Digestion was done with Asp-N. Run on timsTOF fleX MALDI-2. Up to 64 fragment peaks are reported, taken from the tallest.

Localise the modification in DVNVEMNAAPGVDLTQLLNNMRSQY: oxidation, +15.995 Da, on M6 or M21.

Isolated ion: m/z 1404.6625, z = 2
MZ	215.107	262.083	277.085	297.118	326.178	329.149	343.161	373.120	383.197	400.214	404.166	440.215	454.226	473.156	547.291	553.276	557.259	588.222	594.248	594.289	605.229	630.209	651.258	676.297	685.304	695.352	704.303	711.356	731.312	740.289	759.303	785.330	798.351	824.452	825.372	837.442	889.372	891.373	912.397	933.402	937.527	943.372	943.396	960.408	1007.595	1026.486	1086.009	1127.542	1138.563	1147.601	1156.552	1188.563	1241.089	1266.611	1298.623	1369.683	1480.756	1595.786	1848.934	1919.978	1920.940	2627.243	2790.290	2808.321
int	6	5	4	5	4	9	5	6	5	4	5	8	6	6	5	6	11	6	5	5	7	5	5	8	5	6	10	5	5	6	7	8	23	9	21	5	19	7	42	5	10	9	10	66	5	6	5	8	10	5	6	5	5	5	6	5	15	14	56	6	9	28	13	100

M6 bears the modification, and the peptide is DVNVEM[Oxidation]NAAPGVDLTQLLNNMRSQY. Placement on M6 fits y7 at 912.397, b9 at 960.408 and y16 at 1848.934; placement on M21 does not.

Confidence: almost certain
Peak assignments:
215.107	b2
262.083	int(M[Oxidation]N)
277.085	int(EM[Oxidation])
329.149	b3
343.161	int(NVE)
553.276	y4
557.259	b5
676.297	a6
704.303	b6
798.351	y6
825.372	b8-CH4SO
889.372	b8
912.397	y7
943.372	b9-NH3
960.408	b9
1138.563	y9
1241.089	b23-H2O^2+
1266.611	y10
1480.756	y12
1595.786	y13
1848.934	y16
1919.978	y17
2627.243	b24
2808.321	precursor